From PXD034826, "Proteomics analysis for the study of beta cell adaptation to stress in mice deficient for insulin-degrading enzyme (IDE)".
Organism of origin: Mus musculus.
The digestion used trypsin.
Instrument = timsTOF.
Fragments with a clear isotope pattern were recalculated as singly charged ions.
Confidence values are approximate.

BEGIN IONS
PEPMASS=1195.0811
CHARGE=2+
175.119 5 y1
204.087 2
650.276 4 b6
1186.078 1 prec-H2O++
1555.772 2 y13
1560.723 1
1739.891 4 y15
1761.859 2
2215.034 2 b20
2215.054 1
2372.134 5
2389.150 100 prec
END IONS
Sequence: IVNGEDAIPGSWPWQVSLQDR plus a sodium ion in place of a proton (+21.982 Da), site not determined 40%
Neutral mass: 2388.148 Da